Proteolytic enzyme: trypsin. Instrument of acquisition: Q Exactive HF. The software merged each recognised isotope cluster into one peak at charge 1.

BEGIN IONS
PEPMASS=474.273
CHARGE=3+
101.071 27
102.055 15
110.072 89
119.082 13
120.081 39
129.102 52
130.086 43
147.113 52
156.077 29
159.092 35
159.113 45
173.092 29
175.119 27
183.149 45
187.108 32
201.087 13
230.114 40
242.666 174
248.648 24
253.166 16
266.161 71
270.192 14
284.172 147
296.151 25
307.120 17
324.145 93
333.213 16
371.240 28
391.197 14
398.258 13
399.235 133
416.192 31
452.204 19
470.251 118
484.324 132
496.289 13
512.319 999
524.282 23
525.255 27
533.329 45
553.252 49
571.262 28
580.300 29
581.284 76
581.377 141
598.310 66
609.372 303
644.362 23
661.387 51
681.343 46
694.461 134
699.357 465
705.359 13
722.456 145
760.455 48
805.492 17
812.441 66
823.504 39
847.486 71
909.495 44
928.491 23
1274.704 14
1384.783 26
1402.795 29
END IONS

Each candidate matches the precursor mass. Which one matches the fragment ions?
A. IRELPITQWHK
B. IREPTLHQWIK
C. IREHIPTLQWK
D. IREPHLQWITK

Option A. Series b and y, matched ions: 14 for A, 7 for B, 5 for C and 6 for D.

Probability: 99%
Explained peaks: [(147.11, "y1"), (284.17, "y2"), (470.25, "y3"), (598.31, "y4"), (699.36, "y5"), (812.44, "y6"), (909.50, "y7"), (270.19, "b2"), (399.24, "b3"), (512.32, "b4"), (609.37, "b5"), (722.46, "b6"), (823.50, "b7"), (1274.70, "b10"), (129.10, "y1-H2O"), (130.09, "y1-NH3"), (266.16, "y2-H2O"), (580.30, "y4-H2O"), (581.28, "y4-NH3"), (681.34, "y5-H2O"), (253.17, "b2-NH3"), (805.49, "b7-H2O"), (371.24, "a3"), (484.32, "a4"), (581.38, "a5"), (694.46, "a6"), (230.11, "TQ internal"), (296.15, "WH-CO internal"), (324.15, "WH internal"), (416.19, "TQW internal"), (452.20, "QWH internal"), (496.29, "RELP internal"), (553.25, "TQWH internal"), (101.07, "immonium Q"), (102.06, "immonium E"), (110.07, "immonium H"), (159.09, "immonium W")]